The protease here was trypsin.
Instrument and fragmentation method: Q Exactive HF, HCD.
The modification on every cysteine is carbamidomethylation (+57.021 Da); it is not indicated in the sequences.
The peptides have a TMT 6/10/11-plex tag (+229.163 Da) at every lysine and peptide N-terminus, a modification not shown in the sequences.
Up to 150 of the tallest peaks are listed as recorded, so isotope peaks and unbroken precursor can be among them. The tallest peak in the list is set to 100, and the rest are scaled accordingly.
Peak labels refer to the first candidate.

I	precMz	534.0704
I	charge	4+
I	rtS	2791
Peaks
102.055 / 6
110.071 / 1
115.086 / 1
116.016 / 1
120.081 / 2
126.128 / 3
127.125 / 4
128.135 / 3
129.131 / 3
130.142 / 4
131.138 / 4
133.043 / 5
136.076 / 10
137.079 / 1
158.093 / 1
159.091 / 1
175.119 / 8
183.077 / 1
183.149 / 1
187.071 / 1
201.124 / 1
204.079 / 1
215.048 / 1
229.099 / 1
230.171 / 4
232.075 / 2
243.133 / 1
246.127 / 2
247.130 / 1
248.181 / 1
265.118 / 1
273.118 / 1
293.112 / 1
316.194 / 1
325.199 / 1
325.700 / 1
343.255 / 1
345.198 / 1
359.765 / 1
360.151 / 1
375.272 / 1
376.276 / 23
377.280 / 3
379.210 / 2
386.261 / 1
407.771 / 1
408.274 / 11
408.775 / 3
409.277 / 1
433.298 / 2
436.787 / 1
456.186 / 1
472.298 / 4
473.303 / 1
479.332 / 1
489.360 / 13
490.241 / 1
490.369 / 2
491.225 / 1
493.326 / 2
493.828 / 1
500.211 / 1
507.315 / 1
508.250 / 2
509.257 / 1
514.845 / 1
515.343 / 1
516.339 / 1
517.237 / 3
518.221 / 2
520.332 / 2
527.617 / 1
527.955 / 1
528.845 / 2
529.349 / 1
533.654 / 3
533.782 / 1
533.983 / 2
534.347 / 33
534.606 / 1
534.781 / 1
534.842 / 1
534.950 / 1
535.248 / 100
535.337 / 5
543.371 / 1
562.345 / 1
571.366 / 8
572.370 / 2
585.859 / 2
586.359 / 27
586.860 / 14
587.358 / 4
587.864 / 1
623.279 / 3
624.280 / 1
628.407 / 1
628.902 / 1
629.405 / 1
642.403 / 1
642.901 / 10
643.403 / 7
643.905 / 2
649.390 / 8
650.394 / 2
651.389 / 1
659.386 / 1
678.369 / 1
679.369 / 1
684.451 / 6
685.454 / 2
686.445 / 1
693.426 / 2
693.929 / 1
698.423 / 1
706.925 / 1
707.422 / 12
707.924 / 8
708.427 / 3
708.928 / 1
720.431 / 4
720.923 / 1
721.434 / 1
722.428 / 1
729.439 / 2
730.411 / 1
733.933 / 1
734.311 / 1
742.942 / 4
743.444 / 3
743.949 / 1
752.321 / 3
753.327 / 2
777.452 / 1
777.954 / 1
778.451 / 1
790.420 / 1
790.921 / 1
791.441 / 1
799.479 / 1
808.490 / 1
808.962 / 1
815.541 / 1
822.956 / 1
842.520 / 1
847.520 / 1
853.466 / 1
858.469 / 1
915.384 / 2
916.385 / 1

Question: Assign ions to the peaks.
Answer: 376.276 = y1 +K, 489.360 = y2 +I, 649.390 = y3 +C, 325.199 = y3++, 720.431 = y4 +A, 815.541 = b3 +KLN(+0.98), 408.274 = b3++, 436.787 = b4++ +G, 493.326 = b5++ +L, 528.845 = b6++ +A, 586.359 = b7++ +D, 642.901 = b8++ +L, 707.422 = b9++ +E, 742.942 = b10++ +A, 822.956 = b11++ +C, 520.332 = b6-NH3++, 698.423 = b9-H2O++, 733.933 = b10-H2O++, 187.071 = internal AD, 204.079 = internal AC-CO, 232.075 = internal AC, 243.133 = internal LE, 102.055 = imm(E), 133.043 = imm(C(cam)), 230.171 = tag ion, 126.128 = reporter ion, 127.125 = reporter ion, 128.135 = reporter ion, 129.131 = reporter ion, 130.142 = reporter ion, 131.138 = reporter ion, 325.700 = y3++ M+1, 377.280 = y1 M+1, 408.775 = b3++ M+1, 409.277 = b3++ M+2, 493.828 = b5++ M+1, 529.349 = b6++ M+1, 586.860 = b7++ M+1, 587.358 = b7++ M+2, 587.864 = b7++ M+3, 643.403 = b8++ M+1, 643.905 = b8++ M+2, 650.394 = y3 M+1, 707.924 = b9++ M+1, 708.427 = b9++ M+2, 708.928 = b9++ M+3, 721.434 = y4 M+1, 743.444 = b10++ M+1, 743.949 = b10++ M+2

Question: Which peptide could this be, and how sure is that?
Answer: KLN(+0.98)GLADLEACIK [secure]

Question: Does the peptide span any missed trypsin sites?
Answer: Number missed: 1, directly after K1.

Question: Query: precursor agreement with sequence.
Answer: The m/z calculates to 534.0694, so the error is +1.9 ppm.